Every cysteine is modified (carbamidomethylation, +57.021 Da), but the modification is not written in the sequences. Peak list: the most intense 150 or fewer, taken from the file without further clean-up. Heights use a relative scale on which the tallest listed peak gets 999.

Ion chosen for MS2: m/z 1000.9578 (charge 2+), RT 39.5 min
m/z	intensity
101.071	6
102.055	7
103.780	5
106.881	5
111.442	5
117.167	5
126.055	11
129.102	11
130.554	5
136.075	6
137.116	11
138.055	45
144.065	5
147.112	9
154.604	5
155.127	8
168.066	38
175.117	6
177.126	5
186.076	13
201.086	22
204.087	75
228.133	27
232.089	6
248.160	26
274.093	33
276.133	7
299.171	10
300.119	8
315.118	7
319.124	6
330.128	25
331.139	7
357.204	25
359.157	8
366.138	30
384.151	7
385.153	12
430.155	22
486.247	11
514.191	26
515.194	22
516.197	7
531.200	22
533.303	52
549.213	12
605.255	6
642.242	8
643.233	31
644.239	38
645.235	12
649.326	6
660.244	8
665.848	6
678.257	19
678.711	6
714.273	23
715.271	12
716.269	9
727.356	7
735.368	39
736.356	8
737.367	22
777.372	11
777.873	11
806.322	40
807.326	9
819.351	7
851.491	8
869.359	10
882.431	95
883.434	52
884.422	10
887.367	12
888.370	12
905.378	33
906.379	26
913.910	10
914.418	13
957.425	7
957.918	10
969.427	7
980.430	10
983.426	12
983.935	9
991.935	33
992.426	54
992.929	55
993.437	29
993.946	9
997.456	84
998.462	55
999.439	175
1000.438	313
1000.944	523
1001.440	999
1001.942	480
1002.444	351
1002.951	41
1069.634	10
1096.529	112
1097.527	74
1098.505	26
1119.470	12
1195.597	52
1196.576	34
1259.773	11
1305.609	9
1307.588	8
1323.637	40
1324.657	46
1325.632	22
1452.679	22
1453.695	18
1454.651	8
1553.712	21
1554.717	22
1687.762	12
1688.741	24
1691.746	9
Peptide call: SSGSETEQVVDFSDRETK
Confidence in the match: firm
Modified residues: none; Elemental formula: C81H129N23O36; Calculated mass: 1999.8971 Da; Intensity explained: 25%; Backbone bonds with an ion: 15 of 17; Source protein: Histone acetyltransferase KAT7 (KAT7, O95251); Protein positions: 99-116; Species: Homo sapiens; Residues whose order the peaks leave open: S13-D14, R15-E16
Assigned peaks: 147.11 = y1, 248.16 = y2, 533.30 = y4, 735.37 = y6, 882.43 = y7, 997.46 = y8, 1096.53 = y9, 1195.60 = y10, 1323.64 = y11, 1452.68 = y12, 1553.71 = y13, 777.37 = y13++, 913.91 = y16++, 957.43 = y17++, 232.09 = b3, 319.12 = b4, 549.21 = b6, 678.26 = b7, 806.32 = b8, 905.38 = b9, 1119.47 = b11, 129.10 = y1-H2O, 980.43 = y8-NH3, 430.16 = b5-H2O, 531.20 = b6-H2O, 660.24 = b7-H2O, 887.37 = b9-H2O, 991.94 = precursor-H2O++, 992.43 = precursor-NH3++, 228.13 = internal QV, 359.16 = internal TEQ, 101.07 = immonium Q, 102.06 = immonium E, 777.87 = y13++ 13C, 807.33 = b8 13C, 883.43 = y7 13C, 888.37 = b9-H2O 13C, 906.38 = b9 13C, 914.42 = y16++ 13C, 992.93 = precursor-NH3++ 13C, 993.44 = precursor-NH3++ 13C2, 993.95 = precursor-NH3++ 13C3, 998.46 = y8 13C, 1097.53 = y9 13C, 1554.72 = y13 13C

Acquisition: The biological source of the sample is Homo sapiens. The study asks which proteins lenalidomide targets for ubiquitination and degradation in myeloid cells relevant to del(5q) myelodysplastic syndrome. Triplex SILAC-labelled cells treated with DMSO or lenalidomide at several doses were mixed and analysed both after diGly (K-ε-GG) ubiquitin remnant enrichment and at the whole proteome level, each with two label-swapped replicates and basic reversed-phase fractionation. Recorded for this sample: extract: whole proteome; method: triplex SILAC (light/medium/heavy), basic reversed-phase fractionation, Q Exactive; silac mix: light DMSO, medium lenalidomide 1 uM, heavy lenalidomide 10 uM; fraction: 07. For digestion, trypsin was used. Spectra were acquired by HCD fragmentation.